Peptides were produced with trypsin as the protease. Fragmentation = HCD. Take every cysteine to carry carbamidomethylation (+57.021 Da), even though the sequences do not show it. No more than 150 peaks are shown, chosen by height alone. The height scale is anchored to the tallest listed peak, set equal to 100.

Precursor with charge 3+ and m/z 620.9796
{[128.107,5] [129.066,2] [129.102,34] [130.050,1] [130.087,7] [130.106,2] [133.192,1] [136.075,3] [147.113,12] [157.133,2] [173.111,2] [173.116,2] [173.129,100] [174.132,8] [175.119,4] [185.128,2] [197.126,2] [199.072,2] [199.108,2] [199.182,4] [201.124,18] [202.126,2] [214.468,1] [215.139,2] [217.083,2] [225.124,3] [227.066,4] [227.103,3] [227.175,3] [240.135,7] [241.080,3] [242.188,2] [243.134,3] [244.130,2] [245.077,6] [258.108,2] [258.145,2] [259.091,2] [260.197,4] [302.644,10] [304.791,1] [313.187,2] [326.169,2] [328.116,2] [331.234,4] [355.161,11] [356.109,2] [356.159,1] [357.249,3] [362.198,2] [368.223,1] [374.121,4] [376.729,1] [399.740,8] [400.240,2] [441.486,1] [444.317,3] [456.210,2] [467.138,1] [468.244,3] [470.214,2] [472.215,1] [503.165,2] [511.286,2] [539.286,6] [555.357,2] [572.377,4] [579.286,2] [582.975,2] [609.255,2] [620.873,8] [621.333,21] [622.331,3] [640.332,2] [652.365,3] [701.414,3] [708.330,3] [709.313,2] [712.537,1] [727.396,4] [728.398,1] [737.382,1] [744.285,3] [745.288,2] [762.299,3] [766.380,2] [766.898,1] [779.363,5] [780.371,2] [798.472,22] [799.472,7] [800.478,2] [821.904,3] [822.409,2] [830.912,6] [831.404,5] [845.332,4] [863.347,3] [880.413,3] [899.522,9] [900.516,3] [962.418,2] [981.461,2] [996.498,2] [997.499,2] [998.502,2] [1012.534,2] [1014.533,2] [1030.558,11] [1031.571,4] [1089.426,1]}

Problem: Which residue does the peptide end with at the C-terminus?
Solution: Lysine, symbol K.

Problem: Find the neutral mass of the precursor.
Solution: 1859.917 Da, calculated as (m/z − 1.00728) × 3.

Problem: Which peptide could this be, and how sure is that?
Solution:
1. SLEDEEKMTPEQLAIK [99%]

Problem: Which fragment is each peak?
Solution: y1-H2O at 129.102 | y1-NH3 at 130.087 | y1-H2O isotope at 130.106 | y1 at 147.113 | internal-LA-CO at 157.133 | a2 at 173.129 | a2 isotope at 174.132 | internal-LA at 185.128 | internal-TP at 199.108 | b2 at 201.124 | b2 isotope at 202.126 | internal-LE-CO at 215.139 | internal-ED-CO at 217.083 | internal-LE-H2O at 225.124 | internal-ED-H2O at 227.066 | internal-PE at 227.103 | internal-EK-H2O at 240.135 | internal-EE-H2O at 241.080 | y2-H2O at 242.188 | internal-LE at 243.134 | internal-ED at 245.077 | internal-EQ at 258.108 | internal-EK at 258.145 | internal-EE at 259.091 | y2 at 260.197 | internal-QLA at 313.187 | y3 at 331.234 | internal-PEQ at 355.161 | internal-EDE-H2O at 356.109 | internal-EDE at 374.121 | y7++ at 399.740 | y7++ isotope at 400.240 | y4 at 444.317 | internal-TPEQ at 456.210 | internal-PEQL at 468.244 | internal-EDEE at 503.165 | internal-PEQLA at 539.286 | y5-NH3 at 555.357 | y5 at 572.377 | internal-PEQLAI at 652.365 | y6 at 701.414 | b12++ at 709.313 | y13++ at 766.380 | y7 at 798.472 | y7 isotope at 799.472 | y7 2nd isotope at 800.478 | y14-H2O++ at 821.904 | y14-H2O++ isotope at 822.409 | y14++ at 830.912 | y8 at 899.522 | b8 at 962.418 | y9 at 1030.558 | y9 isotope at 1031.571